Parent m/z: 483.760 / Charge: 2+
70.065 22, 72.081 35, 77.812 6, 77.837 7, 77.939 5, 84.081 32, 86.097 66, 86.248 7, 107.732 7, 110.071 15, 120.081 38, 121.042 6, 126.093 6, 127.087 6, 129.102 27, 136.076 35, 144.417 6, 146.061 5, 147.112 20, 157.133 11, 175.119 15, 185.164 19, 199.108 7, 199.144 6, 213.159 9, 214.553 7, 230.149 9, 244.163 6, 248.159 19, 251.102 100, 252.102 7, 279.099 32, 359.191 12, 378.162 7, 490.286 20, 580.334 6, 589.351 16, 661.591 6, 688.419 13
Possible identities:
- DYVVIETK [near certain]
Modifications: none
Elemental formula: C44H71N9O15
Calculated monoisotopic mass: 965.5070 Da
Matched intensity: 71%
Bonds covered: 5 of 7
Order not shown by the fragments: D1-Y2, I5-E6
Peak labels: 251.102 a2; 86.097 L/I immonium; 72.081 V immonium; 136.076 Y immonium; 279.099 b2; 84.081 K-NH3 immonium; 129.102 y1-H2O; 490.286 y4; 147.112 y1; 248.159 y2; 185.164 VI-CO internal; 589.351 y5; 688.419 y6; 359.191 y3-H2O; 230.149 y2-H2O; 213.159 VI internal; 378.162 b3; 199.144 VV internal

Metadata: Sample from Aspergillus brasiliensis CBS 101740. Conditions of this sample: strain: CBS 101740; material: conidia; treatment: pulsed light; dose: 1.24 J/cm2. The proteins had been digested by trypsin. Note that the instrument was Q Exactive HF.